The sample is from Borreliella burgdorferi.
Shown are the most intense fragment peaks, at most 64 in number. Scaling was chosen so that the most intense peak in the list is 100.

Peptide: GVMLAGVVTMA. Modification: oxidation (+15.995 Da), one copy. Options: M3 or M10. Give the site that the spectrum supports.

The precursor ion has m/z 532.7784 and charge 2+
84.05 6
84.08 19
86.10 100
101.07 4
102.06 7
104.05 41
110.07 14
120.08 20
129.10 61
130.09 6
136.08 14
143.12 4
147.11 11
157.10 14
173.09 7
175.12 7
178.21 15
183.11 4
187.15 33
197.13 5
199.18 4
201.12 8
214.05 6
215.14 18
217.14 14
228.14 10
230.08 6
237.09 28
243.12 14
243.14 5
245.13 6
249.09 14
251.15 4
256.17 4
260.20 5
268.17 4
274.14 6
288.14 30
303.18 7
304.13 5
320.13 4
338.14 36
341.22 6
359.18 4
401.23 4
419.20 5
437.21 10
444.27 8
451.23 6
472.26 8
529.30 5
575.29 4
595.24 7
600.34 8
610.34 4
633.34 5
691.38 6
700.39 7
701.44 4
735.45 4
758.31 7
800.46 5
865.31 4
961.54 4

The peptide is GVMLAGVVTM[Oxidation]A; the site is M10. Judged by y2 at 237.09, b3 at 288.14 and y3 at 338.14, the fit is to M10 and not to M3.

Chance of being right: 0.99
Marked peaks:
- 86.10: Imm-L/I
- 104.05: Imm-M
- 129.10: a2
- 157.10: b2
- 173.09: y2-CH4SO
- 183.11: internal VT-H2O
- 201.12: internal VT
- 217.14: internal ML-CO
- 228.14: internal AGV
- 237.09: y2
- 245.13: internal ML
- 249.09: internal TM[Oxidation]
- 256.17: internal GVV
- 274.14: y3-CH4SO
- 288.14: b3
- 320.13: y3-H2O
- 338.14: y3
- 341.22: internal LAGV
- 401.23: b4
- 419.20: y4-H2O
- 437.21: y4
- 444.27: a5
- 472.26: b5
- 529.30: y6-CH4SO
- 575.29: y6-H2O
- 600.34: y7-CH4SO
- 610.34: b7-H2O